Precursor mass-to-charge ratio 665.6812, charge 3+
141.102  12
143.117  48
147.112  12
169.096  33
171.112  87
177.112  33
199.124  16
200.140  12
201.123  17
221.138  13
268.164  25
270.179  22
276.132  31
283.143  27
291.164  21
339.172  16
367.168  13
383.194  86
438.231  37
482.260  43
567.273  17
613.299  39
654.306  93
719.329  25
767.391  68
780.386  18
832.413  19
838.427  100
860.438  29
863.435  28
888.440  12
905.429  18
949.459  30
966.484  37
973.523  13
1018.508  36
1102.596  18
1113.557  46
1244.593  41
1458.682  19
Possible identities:
  AVVPAVDVMFQALSEFGSK 0.99
Mods: none
Explained intensity: 76%
Ion assignments: 141.10: internal-PA-CO, 143.12: a2+, 147.11: y1+, 169.10: internal-PA, 171.11: b2+, 201.12: internal-LS, 268.16: internal-VPA, 270.18: b3+, 276.13: internal-FQ, 291.16: y3+, 383.19: internal-PAVD, 438.23: y4+, 482.26: internal-PAVDV, 567.27: y5+, 613.30: internal-PAVDVM, 654.31: y6+, 767.39: y7+, 838.43: y8+, 863.44: y16++, 949.46: y9-NH3+, 966.48: y9+, 1113.56: y10+, 1244.59: y11+, 1458.68: y13+

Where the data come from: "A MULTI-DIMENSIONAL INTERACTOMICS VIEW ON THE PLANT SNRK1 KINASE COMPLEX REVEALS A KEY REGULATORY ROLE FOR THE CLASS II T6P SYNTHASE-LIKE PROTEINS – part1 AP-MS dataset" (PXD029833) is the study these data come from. Sample: Arabidopsis thaliana. The digestion used trypsin.